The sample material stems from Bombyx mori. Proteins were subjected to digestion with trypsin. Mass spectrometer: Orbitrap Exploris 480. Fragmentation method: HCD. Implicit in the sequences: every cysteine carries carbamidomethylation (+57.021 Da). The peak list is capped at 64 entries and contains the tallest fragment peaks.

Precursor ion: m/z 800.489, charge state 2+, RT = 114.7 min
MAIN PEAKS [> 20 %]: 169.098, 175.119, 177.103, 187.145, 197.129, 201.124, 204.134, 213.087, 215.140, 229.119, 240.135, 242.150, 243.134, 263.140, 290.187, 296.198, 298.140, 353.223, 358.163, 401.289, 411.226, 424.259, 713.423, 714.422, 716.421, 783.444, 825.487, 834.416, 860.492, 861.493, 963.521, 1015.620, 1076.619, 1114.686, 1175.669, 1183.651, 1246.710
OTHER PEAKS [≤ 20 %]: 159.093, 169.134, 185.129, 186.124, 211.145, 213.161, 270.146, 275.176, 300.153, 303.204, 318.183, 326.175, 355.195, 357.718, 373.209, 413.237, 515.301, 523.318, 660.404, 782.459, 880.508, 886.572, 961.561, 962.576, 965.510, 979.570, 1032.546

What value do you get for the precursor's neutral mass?
(m/z − 1.00728) × 2 = 1598.963 Da.

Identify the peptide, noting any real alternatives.
LTSAIVELITVLATR
P(correct): 99%

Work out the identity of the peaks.
175.119 → y1
660.404 → y6
886.572 → y8
1015.620 → y9
1114.686 → y10
215.140 → b2
373.209 → b4
197.129 → b2-H2O
355.195 → b4-H2O
187.145 → a2
413.237 → int AIVE